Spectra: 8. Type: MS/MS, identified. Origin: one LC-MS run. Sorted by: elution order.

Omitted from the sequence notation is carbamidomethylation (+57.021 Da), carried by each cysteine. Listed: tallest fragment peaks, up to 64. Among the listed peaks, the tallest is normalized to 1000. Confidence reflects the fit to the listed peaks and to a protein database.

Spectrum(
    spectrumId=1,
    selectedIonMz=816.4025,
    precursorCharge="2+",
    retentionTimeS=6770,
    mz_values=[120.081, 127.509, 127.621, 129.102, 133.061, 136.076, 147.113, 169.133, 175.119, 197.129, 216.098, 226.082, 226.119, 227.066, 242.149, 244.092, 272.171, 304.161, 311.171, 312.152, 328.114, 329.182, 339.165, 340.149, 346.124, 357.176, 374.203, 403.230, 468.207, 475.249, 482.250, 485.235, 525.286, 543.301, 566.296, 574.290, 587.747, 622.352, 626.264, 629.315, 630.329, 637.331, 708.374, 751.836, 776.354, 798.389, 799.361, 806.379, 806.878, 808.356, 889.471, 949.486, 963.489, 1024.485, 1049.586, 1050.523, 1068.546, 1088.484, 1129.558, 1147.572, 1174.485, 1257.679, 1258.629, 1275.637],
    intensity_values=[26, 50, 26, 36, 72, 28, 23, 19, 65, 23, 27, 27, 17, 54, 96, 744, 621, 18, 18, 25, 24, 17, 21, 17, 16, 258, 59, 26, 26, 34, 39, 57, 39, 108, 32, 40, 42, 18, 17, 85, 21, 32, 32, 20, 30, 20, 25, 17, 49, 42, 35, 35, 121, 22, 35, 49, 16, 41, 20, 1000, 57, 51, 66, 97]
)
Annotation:
* 1147.57 = y11
* 244.09 = b2
* 357.18 = b3
* 963.49 = y9
* 1275.64 = y12
* 242.15 = QI internal
* 629.32 = y12-H2O++
* 175.12 = y1
* 485.24 = b4
* 227.07 = b2-NH3
* 1050.52 = y10
* 574.29 = y11++
* 482.25 = y9++
* 637.33 = y5
* 708.37 = y6
* 566.30 = y4
* 136.08 = Imm-Y
* 226.08 = b2-H2O
* 216.10 = a2
* 468.21 = b4-NH3
* 403.23 = y3
* 339.17 = b3-H2O
* 1129.56 = y11-H2O
* 304.16 = y2
* 329.18 = a3
* 226.12 = QP internal
* 340.15 = b3-NH3
Sequences that fit:
  DQIQPSPSAAAYVER (0.99)
Modifications: none
Elemental formula: C70H110N20O25
Calculated monoisotopic mass: 1630.7951 Da
Matched intensity: 62%
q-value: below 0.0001

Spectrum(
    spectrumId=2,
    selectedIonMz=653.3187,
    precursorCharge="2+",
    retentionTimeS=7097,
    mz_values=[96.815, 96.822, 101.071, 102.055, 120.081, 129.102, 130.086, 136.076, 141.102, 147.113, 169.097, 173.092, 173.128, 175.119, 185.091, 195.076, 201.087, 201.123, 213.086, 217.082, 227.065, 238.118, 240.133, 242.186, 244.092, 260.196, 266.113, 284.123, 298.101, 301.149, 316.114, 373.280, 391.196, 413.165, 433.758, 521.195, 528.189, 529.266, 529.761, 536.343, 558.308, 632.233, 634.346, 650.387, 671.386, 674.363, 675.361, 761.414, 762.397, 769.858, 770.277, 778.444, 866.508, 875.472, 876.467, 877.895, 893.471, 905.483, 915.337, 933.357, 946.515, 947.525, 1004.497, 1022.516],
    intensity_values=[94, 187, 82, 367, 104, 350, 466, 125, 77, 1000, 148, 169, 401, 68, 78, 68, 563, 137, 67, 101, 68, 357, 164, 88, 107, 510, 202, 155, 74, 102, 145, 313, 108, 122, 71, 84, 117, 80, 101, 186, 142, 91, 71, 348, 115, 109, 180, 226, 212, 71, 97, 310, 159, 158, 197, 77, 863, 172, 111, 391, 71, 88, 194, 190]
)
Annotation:
* 147.11 = y1
* 893.47 = y7
* 201.09 = AE internal
* 260.20 = y2
* 130.09 = y1-NH3
* 933.36 = b8
* 102.06 = Imm-E
* 129.10 = y1-H2O
* 650.39 = y5
* 373.28 = y3
* 778.44 = y6
* 761.41 = y6-NH3
* 266.11 = b3-H2O
* 1004.50 = y8-H2O
* 1022.52 = y8
* 536.34 = y4
* 173.09 = TA internal
* 284.12 = b3
* 316.11 = AED internal
* 136.08 = Imm-Y
* 413.17 = b4
* 528.19 = b5
* 391.20 = NYL internal
* 244.09 = DQ internal
* 242.19 = y2-H2O
* 521.20 = DQNY internal
* 101.07 = Imm-Q
* 185.09 = a2
* 298.10 = AED-H2O internal
* 195.08 = b2-H2O
* 213.09 = b2
Sequences that fit:
  [Gln->pyro-Glu]-QTAEDQNYLIK (0.99)
Modifications: cyclisation to pyroglutamate on the N-terminus
Elemental formula: C57H88N14O21
Calculated monoisotopic mass: 1304.6248 Da
Matched intensity: 65%
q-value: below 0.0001

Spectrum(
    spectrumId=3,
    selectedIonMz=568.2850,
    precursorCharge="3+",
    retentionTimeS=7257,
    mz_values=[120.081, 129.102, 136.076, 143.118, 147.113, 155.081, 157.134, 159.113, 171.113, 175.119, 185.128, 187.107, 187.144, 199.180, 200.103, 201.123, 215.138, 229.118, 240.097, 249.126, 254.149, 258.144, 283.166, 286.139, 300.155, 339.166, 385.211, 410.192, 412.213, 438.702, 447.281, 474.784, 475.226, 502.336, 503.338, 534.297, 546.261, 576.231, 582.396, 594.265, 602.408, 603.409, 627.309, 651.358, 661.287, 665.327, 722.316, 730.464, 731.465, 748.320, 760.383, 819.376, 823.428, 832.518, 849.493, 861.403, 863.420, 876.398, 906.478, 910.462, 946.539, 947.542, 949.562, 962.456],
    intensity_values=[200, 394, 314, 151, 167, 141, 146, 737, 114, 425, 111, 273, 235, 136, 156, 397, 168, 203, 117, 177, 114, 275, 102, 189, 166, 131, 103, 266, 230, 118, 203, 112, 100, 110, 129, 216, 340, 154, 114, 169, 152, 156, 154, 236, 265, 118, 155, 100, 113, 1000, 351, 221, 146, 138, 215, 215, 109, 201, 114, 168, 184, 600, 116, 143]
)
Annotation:
* 175.12 = y1
* 410.19 = y8++
* 819.38 = y8
* 876.40 = y9
* 594.27 = y5
* 200.10 = b3
* 438.70 = y9++
Sequences that fit:
  AGAAGVMVGIGPGAACTSR (0.90)
Modifications: only the fixed ones
Elemental formula: C69H119N23O23S2
Calculated monoisotopic mass: 1701.8291 Da
Matched intensity: 12%
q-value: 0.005
Another precursor seems to contribute: QAIADAGLTISDANADR, charge 3, m/z 567.95; its peaks: y4 475.23, y5 546.26, b7 627.31, y6 661.29, y7 748.32, y8 861.40, y9 962.46

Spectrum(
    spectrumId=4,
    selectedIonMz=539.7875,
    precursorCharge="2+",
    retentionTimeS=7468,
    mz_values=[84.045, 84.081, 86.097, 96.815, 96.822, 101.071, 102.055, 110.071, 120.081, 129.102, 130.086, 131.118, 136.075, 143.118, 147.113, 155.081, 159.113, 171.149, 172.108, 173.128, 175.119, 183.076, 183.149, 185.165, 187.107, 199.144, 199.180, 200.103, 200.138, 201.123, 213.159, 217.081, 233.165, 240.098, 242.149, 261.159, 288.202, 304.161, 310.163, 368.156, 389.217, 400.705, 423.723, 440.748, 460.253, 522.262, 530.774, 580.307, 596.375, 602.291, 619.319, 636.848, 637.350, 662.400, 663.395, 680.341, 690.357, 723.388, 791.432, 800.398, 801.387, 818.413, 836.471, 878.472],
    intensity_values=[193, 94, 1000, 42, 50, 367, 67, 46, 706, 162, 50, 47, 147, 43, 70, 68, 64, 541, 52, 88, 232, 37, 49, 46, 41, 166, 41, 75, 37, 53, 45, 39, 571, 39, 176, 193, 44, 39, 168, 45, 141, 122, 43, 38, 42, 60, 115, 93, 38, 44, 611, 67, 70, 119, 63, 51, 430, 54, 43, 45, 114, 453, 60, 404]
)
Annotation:
* 86.10 = Imm-L/I
* 120.08 = Imm-F
* 619.32 = y5
* 233.17 = a2
* 818.41 = y7
* 690.36 = y6
* 101.07 = Imm-Q
* 175.12 = y1
* 84.05 = Imm-E-H2O
* 261.16 = b2
* 242.15 = LQ internal
* 310.16 = y5++
* 389.22 = b3
* 400.71 = y7-H2O++
* 801.39 = y7-NH3
* 200.10 = QA internal
* 102.06 = Imm-E
* 522.26 = y4
* 172.11 = QA-CO internal
* 800.40 = y7-H2O
* 602.29 = y5-NH3
* 460.25 = b4
* 304.16 = y2
Sequences that fit:
  FLQAPAFER (0.99)
Modifications: none
Elemental formula: C51H75N13O13
Calculated monoisotopic mass: 1077.5607 Da
Matched intensity: 63%
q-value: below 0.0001

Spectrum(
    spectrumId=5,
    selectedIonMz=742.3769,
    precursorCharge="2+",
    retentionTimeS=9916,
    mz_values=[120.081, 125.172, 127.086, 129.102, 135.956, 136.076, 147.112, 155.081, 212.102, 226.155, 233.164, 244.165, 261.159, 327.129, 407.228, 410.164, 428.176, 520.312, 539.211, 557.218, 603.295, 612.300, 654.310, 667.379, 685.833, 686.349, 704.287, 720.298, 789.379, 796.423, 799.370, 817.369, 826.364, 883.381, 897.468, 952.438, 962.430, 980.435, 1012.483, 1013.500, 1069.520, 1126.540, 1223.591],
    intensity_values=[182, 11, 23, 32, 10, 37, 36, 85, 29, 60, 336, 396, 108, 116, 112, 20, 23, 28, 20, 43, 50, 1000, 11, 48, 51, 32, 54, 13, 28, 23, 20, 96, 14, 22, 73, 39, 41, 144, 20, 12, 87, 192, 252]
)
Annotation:
* 612.30 = y11++
* 244.17 = y2
* 233.16 = a2
* 1223.59 = y11
* 1126.54 = y10
* 120.08 = Imm-F
* 327.13 = PGGD internal
* 407.23 = y3
* 261.16 = b2
* 817.37 = b8
* 1069.52 = y9
* 155.08 = PG internal
* 897.47 = y7
* 226.16 = y2-H2O
* 685.83 = y12++
* 603.30 = y11-H2O++
* 667.38 = y5
* 557.22 = PGGDTE internal
* 136.08 = Imm-Y
* 147.11 = y1
* 129.10 = y1-H2O
* 212.10 = PGG internal
* 520.31 = y4
* 789.38 = a8
* 127.09 = PG-CO internal
* 796.42 = y6
* 428.18 = PGGDT internal
Sequences that fit:
  IFPGGDTEFLYPK (0.99)
Modifications: none
Elemental formula: C72H102N14O20
Calculated monoisotopic mass: 1482.7395 Da
Matched intensity: 88%
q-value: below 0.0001

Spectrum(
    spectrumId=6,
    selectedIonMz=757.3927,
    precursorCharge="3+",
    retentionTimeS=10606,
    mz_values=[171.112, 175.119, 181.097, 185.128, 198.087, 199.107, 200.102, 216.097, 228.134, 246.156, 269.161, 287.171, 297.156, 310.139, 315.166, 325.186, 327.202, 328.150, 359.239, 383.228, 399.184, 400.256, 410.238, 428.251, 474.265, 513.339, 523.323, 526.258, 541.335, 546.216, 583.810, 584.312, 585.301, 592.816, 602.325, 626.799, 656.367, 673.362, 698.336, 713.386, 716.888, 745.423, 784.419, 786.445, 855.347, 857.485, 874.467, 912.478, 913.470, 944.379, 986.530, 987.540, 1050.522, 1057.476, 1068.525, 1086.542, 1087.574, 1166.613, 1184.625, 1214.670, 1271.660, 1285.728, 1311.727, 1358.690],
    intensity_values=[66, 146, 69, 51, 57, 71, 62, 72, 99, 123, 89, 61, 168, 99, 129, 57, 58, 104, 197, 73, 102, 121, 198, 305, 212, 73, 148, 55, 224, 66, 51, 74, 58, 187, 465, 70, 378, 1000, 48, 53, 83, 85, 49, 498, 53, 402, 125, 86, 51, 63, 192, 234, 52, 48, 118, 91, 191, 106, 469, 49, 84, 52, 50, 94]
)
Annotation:
* 673.36 = y6
* 786.45 = y7
* 1184.63 = y11
* 602.33 = y5
* 857.49 = y8
* 428.25 = b5
* 987.54 = y9 isotope
* 541.34 = b6
* 474.27 = y4
* 410.24 = b5-H2O
* 359.24 = y3
* 986.53 = y9
* 1087.57 = y10
* 592.82 = y11++
* 297.16 = b4-H2O
* 523.32 = b6-H2O
* 175.12 = y1
* 315.17 = b4
* 246.16 = y2
* 400.26 = a5
* 1068.53 = b12-H2O
* 1166.61 = y11-H2O
* 328.15 = PTE internal
* 399.18 = PTEA internal
* 310.14 = PTE-H2O internal
* 1358.69 = y13
* 1086.54 = b12
* 912.48 = b10
* 1271.66 = y12
* 584.31 = y5-H2O
* 513.34 = a6
* 216.10 = b3
* 199.11 = PT internal
* 181.10 = PT-H2O internal
* 171.11 = IG internal
* 200.10 = AQ internal
* 287.17 = a4
* 585.30 = y5-NH3
* 198.09 = b3-H2O
* 713.39 = b8
* 185.13 = AL internal
* 583.81 = y11-H2O++
* 784.42 = b9
Sequences that fit:
  AGSVLIGDAQSSPTEALAQDIAR (0.99)
Modifications: none
Elemental formula: C95H160N28O36
Calculated monoisotopic mass: 2269.1550 Da
Matched intensity: 81%
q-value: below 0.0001

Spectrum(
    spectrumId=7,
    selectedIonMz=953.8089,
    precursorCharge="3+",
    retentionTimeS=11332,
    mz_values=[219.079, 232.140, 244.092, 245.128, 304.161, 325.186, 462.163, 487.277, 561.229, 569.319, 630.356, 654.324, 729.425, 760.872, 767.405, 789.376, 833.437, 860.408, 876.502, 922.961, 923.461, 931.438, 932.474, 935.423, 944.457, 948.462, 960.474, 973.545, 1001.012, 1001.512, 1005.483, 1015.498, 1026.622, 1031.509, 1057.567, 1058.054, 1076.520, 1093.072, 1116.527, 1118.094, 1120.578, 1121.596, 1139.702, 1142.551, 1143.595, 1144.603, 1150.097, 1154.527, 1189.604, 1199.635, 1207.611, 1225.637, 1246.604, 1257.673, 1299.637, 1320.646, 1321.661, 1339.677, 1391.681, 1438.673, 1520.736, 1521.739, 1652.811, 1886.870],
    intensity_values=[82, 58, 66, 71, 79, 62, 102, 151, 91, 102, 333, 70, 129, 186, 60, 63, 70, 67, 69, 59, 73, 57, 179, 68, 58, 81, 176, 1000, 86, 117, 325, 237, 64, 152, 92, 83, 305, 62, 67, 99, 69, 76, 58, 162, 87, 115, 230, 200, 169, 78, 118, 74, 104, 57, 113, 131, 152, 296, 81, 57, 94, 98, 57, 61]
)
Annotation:
* 973.55 = y9
* 630.36 = y6
* 1339.68 = b12
* 1015.50 = b9
* 1150.10 = y21++
* 760.87 = y14++
* 932.47 = precursor-CH4SO+++
* 1189.60 = y11-H2O
* 1321.66 = b12-H2O
* 487.28 = y9++
* 729.43 = y7
* 1207.61 = y11
* 1001.51 = y18++ isotope
* 462.16 = b4
* 1118.09 = y21-CH4SO++
* 1521.74 = y14 isotope
* 1520.74 = y14
* 1057.57 = y19++
* 561.23 = b5
* 1001.01 = y18++
* 219.08 = b2
* 1199.64 = y22++
* 1225.64 = b11
* 923.46 = y17++ isotope
* 245.13 = PF internal
* 1120.58 = y10
* 876.50 = y8
* 935.42 = b17-NH3++
* 244.09 = DQ internal
* 325.19 = PLN internal
* 1093.07 = y20++
* 1886.87 = b17
* 922.96 = y17++
* 232.14 = y2
* 1652.81 = b15
Sequences that fit:
  SMDQVNALRPLNPSESM[Oxidation]PFVGEVLGR (0.99)
Modifications: oxidation on M17
Elemental formula: C122H199N35O40S2
Calculated monoisotopic mass: 2858.4055 Da
Matched intensity: 61%
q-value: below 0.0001

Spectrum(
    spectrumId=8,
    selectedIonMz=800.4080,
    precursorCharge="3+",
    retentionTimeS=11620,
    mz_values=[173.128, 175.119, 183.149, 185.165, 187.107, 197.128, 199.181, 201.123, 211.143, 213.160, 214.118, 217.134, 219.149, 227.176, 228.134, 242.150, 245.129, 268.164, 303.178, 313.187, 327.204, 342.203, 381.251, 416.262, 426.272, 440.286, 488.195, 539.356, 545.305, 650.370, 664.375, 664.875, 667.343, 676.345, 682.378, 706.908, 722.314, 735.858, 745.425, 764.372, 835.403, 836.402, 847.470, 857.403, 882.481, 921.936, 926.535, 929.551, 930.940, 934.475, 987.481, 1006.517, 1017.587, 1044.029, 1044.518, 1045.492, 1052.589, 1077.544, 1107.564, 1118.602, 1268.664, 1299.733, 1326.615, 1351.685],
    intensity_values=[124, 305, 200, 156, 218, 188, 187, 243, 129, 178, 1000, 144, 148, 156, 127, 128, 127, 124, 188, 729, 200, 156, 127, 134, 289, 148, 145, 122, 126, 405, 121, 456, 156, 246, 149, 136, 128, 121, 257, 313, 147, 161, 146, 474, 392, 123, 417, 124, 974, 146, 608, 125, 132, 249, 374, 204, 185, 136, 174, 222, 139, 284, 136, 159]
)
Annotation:
* 214.12 = b2
* 930.94 = y18++
* 313.19 = b3
* 987.48 = y19++
* 857.40 = y17++
* 882.48 = y8
* 764.37 = y15++
* 175.12 = y1
* 426.27 = b4
* 745.43 = y7
* 1044.03 = y20++
* 201.12 = SL internal
* 327.20 = NVL internal
* 303.18 = y3
* 199.18 = LL-CO internal
* 1052.59 = y10
* 213.16 = VL internal
* 227.18 = LL internal
* 185.17 = VL-CO internal
* 440.29 = NVLL internal
* 1268.66 = y12
* 416.26 = y4
* 242.15 = IAG internal
* 545.31 = y5
* 173.13 = SL-CO internal
* 921.94 = y18-H2O++
* 539.36 = b5
* 735.86 = y14++
Sequences that fit:
  VNVLLFDAGSDSEGIHSLEIAGR (0.99)
Modifications: none
Elemental formula: C104H167N29O36
Calculated monoisotopic mass: 2398.2129 Da
Matched intensity: 55%
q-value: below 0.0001

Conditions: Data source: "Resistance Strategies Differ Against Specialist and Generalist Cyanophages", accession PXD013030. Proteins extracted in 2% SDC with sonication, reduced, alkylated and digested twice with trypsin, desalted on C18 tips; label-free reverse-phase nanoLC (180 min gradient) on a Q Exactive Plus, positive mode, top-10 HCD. Recorded for this sample: organism: Synechococcus; treatment: cyanophage infection. Proteins were proteolysed with trypsin. Fragmentation by HCD.